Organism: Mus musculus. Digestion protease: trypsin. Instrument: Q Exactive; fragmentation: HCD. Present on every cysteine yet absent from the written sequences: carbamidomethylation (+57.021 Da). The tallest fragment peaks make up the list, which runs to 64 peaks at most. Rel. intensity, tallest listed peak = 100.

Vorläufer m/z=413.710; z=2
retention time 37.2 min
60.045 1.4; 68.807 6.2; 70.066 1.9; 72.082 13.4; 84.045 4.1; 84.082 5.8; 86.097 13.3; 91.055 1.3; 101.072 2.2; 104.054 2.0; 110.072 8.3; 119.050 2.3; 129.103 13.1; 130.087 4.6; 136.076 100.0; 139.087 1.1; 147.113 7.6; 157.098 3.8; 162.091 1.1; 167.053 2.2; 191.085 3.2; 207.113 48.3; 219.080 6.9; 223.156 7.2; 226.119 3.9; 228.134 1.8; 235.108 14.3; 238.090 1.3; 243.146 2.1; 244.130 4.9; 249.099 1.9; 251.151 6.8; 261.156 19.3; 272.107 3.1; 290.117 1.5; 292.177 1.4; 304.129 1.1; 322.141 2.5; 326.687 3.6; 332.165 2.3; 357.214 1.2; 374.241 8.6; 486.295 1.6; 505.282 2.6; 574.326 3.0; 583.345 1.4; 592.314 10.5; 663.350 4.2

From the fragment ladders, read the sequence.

The precursor m/z of 413.710 at charge 2+ translates to a neutral mass of 825.405 Da.

Take water plus a proton (19.018) as the start and read the y series from the C-terminus:
y1 147.113: +128.095 = K
y2 261.156: +114.043 = N
y3 374.241: +113.085 = L/I
y4 505.282: +131.041 = M
y5 592.314: +87.032 = S
y6 663.350: +71.036 = A
What is left from the last y ion to MH+: 163.06 = Y

b ions: N-terminus first, starting mass one proton (1.007):
b2 235.108: +234.101 = a gap consistent with A + Y, or F + S, or H + P
b3 322.141: +87.033 = S

The peptide comes out as YASMINK, calculated mass 825.405 Da. Telling L from I takes more than these masses.

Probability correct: 0.99
Interpreted peaks:
mz,ion
136.076,imm. Y
207.113,a2
261.156,y2
235.108,b2
86.097,imm. L/I
129.103,y1-H2O
592.314,y5
374.241,y3
147.113,y1
219.080,int. SM
84.082,imm. K-NH3
244.130,y2-NH3
130.087,y1-NH3
663.350,y6
191.085,int. SM-CO
272.107,int. ASM-H2O
505.282,y4
322.141,b3
332.165,int. SMI
243.146,y2-H2O
104.054,imm. M
228.134,int. IN
290.117,int. ASM
60.045,imm. S
357.214,y3-NH3
304.129,b3-H2O